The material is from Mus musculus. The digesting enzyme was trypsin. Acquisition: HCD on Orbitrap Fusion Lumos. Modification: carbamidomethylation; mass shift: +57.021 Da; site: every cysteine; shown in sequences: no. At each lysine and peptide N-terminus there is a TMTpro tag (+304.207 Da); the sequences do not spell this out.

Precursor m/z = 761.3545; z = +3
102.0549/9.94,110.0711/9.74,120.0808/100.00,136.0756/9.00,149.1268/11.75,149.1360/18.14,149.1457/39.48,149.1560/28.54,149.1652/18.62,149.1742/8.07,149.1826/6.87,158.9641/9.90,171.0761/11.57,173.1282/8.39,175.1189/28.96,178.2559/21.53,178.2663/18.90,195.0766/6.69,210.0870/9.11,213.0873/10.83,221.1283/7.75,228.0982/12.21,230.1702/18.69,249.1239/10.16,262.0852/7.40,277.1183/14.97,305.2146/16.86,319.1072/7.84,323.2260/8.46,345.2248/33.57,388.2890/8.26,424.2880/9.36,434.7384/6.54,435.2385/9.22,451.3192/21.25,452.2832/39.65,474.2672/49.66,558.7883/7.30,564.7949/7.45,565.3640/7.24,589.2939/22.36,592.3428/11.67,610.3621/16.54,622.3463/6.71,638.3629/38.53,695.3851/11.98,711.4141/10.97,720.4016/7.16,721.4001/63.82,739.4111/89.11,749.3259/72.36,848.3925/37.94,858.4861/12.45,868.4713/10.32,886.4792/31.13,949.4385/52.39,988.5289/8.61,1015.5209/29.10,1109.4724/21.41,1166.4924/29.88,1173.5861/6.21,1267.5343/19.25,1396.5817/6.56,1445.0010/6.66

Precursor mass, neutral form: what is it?
The m/z less the proton mass (1.00728), all multiplied by 3, is 2281.042 Da.

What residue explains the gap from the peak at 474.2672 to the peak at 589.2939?
Subtraction gives 115.0267, which matches the residue mass of aspartate (D) (115.0269).

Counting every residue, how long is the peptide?
Residue count: 16.

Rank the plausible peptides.
1. FWTFETGCTVCDEGLR 99%

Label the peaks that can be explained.
120.0808 is Imm-F, 739.4111 is b3, 749.3259 is y6, 721.4001 is b3-18, 949.4385 is y8, 474.2672 is y4, 452.2832 is b1, 638.3629 is b2, 848.3925 is y7, 345.2248 is y3, 886.4792 is b4, 1166.4924 is y10, 1015.5209 is b5, 175.1189 is y1, 589.2939 is y5, 1109.4724 is y9, 1267.5343 is y11, 305.2146 is intact tag, 610.3621 is a2, 277.1183 is internal-FE, 858.4861 is a4, 711.4141 is a3, 868.4713 is b4-18, 249.1239 is internal-TF, 102.0549 is Imm-E, 424.2880 is a1, 319.1072 is internal-TGC, 221.1283 is internal-TF-28, 262.0852 is internal-CT, 1396.5817 is y12, 1173.5861 is b7

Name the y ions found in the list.
y1, y3, y4, y5, y6, y7, y8, y9, y10, y11 and y12.

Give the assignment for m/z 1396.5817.
You are looking at y12 at m/z 1396.5817, which corresponds to the last 12 residues (ETGCTVCDEGLR), charge 1+.